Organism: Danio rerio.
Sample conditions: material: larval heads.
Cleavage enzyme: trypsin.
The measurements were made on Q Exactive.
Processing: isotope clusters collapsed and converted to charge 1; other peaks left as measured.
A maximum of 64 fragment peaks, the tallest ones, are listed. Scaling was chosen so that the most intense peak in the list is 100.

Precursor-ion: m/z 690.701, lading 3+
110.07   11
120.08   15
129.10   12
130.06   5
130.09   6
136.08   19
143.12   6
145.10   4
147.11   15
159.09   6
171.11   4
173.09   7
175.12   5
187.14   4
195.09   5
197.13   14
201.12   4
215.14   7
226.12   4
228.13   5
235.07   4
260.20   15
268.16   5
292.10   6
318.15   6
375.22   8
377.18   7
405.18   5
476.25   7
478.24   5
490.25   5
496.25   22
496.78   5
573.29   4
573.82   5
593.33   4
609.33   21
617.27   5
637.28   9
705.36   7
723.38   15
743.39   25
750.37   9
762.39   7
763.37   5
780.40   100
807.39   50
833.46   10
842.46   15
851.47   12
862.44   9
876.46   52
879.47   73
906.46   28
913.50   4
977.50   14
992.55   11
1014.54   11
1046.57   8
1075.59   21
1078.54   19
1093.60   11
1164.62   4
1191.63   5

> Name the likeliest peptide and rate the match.
#1 HGTTVINGVLTAVGLM(+15.99)DDLK, 99%

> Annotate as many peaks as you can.
b8 780.40 | b9 879.47 | y7 807.39 | y8 906.46 | y7-CH4SO 743.39 | b5 496.25 | b6 609.33 | b11-H2O 1075.59 | y10 1078.54 | y2 260.20 | y1 147.11 | y8-CH4SO 842.46 | b7 723.38 | y9 977.50 | int(LT-H2O) 197.13 | y1-H2O 129.10 | a9 851.47 | imm. H 110.07 | b10 992.55 | b11 1093.60 | y10-CH4SO 1014.54 | y6 750.37 | b9-NH3 862.44 | y5 637.28 | y3 375.22 | int(TA) 173.09 | b8-H2O 762.39 | int(LT) 215.14 | int(AV-CO) 143.12 | int(GLM(+15.99)) 318.15 | y1-NH3 130.09 | b10 2+ 496.78 | y4 490.25 | y11 1191.63 | b8-NH3 763.37 | int(IN) 228.13 | b12-H2O 2+ 573.82 | b2 195.09 | b5-H2O 478.24 | int(TV) 201.12 | y9-CH4SO 913.50 | int(TA-CO) 145.10 | y5-CH4SO 573.29 | int(AV) 171.11 | int(LT-CO) 187.14